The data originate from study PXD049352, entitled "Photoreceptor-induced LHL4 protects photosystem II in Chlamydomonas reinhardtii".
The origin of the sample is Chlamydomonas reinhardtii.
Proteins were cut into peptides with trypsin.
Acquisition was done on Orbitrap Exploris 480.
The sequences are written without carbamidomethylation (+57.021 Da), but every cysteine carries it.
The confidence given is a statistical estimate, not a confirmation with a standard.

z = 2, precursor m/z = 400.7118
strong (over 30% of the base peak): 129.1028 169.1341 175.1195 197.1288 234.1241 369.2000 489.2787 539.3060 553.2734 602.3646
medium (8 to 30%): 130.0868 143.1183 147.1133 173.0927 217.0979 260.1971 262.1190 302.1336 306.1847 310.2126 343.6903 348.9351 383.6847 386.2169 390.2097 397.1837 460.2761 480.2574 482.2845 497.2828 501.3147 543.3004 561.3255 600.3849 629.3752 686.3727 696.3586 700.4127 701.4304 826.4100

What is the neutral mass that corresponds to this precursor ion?
799.409 Da; that is (m/z − 1.00728) times 2.

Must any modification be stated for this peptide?
Negative.

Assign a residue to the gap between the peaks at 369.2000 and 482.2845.
A difference of 113.0845 is observed; it matches leucine or isoleucine (L/I), residue mass 113.0841.

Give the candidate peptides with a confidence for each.
* NFGIGHR [firm]

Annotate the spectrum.
| m/z | ion |
|---|---|
| 175.12 | y(1) |
| 369.20 | y(3) |
| 482.28 | y(4) |
| 539.31 | y(5) |
| 686.37 | y(6) |
| 343.69 | y(6)²⁺ |
| 262.12 | b(2) |
| 234.12 | a(2) |

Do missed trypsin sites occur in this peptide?
Missed cleavages: none.

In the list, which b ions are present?
b2.

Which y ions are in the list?
y1, y3, y4, y5 and y6.